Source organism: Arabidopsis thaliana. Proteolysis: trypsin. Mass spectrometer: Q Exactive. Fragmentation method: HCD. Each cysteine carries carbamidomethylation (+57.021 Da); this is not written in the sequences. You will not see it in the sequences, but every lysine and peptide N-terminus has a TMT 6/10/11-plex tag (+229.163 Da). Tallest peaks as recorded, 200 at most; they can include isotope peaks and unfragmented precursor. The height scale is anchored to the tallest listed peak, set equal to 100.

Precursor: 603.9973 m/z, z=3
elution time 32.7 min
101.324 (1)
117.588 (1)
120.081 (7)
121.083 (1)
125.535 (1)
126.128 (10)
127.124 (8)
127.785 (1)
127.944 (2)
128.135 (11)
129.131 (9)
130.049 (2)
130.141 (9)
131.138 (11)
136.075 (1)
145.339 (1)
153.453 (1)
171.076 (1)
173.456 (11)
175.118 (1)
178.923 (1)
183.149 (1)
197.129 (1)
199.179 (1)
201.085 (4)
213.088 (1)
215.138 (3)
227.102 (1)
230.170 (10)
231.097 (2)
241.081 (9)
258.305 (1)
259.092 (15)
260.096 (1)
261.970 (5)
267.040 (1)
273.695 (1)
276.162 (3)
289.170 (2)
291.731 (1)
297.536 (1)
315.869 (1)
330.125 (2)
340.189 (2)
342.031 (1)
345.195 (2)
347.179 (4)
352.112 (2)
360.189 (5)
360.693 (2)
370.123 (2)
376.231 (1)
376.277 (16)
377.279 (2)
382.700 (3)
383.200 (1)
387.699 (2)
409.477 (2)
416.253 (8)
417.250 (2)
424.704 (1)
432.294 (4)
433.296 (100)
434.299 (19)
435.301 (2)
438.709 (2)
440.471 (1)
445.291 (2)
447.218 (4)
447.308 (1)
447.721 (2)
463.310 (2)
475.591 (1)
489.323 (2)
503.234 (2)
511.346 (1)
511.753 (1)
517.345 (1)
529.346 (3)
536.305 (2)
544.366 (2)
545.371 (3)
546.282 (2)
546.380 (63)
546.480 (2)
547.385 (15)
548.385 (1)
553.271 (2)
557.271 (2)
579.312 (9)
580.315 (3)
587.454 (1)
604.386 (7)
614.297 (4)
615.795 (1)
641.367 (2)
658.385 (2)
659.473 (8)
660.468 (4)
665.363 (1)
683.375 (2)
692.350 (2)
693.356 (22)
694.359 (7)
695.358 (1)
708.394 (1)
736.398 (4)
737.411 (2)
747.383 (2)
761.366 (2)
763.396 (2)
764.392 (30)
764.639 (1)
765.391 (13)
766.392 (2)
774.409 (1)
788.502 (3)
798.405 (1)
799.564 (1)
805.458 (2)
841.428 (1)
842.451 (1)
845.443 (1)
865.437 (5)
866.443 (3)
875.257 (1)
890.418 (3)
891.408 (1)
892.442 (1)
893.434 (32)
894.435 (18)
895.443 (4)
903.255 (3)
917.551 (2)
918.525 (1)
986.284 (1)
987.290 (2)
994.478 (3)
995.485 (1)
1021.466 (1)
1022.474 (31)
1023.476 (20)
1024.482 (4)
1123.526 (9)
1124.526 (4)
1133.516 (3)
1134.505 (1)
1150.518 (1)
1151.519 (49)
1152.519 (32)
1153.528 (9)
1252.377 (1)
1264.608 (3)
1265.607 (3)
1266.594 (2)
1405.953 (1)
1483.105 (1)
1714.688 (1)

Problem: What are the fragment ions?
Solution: 376.28 = y1 | 433.30 = y2 | 546.38 = y3 | 273.70 = y3^2+ | 659.47 = y4 | 788.50 = y5 | 917.55 = y6 | 416.25 = b1 | 579.31 = b2 | 693.36 = b3 | 764.39 = b4 | 893.43 = b5 | 1022.47 = b6 | 1151.52 = b7 | 1264.61 = b8 | 1133.52 = b7-18 | 1134.51 = b7-17 | 665.36 = a3 | 736.40 = a4 | 865.44 = a5 | 994.48 = a6 | 1123.53 = a7 | 201.09 = int AE | 231.10 = int EE-28 | 241.08 = int EE-18 | 259.09 = int EE | 136.08 = Y immonium | 230.17 = cleaved tag | 126.13 = tag reporter | 127.12 = tag reporter | 128.14 = tag reporter | 129.13 = tag reporter | 130.14 = tag reporter | 131.14 = tag reporter | 260.10 = int EE 13C | 377.28 = y1 13C | 434.30 = y2 13C | 435.30 = y2 13C2 | 547.39 = y3 13C | 548.39 = y3 13C2 | 580.32 = b2 13C | 694.36 = b3 13C | 695.36 = b3 13C2 | 765.39 = b4 13C | 766.39 = b4 13C2 | 866.44 = a5 13C | 894.44 = b5 13C | 895.44 = b5 13C2 | 995.49 = a6 13C | 1023.48 = b6 13C | 1024.48 = b6 13C2 | 1124.53 = a7 13C | 1152.52 = b7 13C | 1153.53 = b7 13C2 | 1265.61 = b8 13C

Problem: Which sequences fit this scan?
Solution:
* WYNAEEEILGK 0.99

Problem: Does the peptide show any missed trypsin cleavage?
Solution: Zero missed sites.

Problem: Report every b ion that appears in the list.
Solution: b1, b2, b3, b4, b5, b6, b7 and b8.

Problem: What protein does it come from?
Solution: Xylose isomerase (XYLA, Q9FKK7), residues 67 to 77 (not unique: other genes encoding it, 4).

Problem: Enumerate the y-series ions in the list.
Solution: y1, y2, y3, y4, y5 and y6.